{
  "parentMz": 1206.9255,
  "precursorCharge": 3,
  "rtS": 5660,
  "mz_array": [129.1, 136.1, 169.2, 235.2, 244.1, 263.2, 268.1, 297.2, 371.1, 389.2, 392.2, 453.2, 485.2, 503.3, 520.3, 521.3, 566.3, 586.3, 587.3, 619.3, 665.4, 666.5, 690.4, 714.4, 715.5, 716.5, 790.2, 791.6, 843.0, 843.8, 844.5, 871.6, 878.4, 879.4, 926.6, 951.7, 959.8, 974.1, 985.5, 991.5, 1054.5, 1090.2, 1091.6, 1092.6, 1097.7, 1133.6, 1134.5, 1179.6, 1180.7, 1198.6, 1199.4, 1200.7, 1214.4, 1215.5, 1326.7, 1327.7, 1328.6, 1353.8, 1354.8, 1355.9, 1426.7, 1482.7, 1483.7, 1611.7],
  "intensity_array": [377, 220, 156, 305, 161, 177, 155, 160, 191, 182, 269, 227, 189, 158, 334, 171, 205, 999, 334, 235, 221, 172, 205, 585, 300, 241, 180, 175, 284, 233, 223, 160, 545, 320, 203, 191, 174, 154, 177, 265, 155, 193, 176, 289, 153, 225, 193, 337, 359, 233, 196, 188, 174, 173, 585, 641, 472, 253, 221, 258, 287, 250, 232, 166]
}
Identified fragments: 129.1 y1-H2O, 136.1 Y immonium, 235.2 a2, 263.2 b2, 392.2 y4, 503.3 y5-NH3, 520.3 y5, 619.3 y6, 690.4 y7, 878.4 y9, 959.8 b19(2+), 991.5 y10, 1092.6 y11, 1097.7 b22(2+), 1179.6 y12, 1326.7 y13, 1482.7 y15, 1483.7 y15 13C
Peptide call: YVAGETNAKENENSSPVAGAFGVFSTISTAVQSTGK, probability 90%
Modified residues: none; Formula: C156H244N42O57; Matched intensity: 31%; Bonds covered: 13 of 35; Protein match: Protein FAM114A2 (FAM114A2, Q9NRY5); Protein positions: 132-167; Taxon: Homo sapiens

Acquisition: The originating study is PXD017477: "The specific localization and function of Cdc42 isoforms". The analysed material came from Homo sapiens. Conditions of this sample: strain: HEK; material: cell lysate; extract: GFP-Trap immunoprecipitation, on-bead trypsin/LysC digest; time: 2 days after transfection. Cleaved with trypsin. The spectra come from Orbitrap Fusion, and fragmentation was by HCD. Low-resolution MS/MS; allow 0.5 m/z on fragment masses.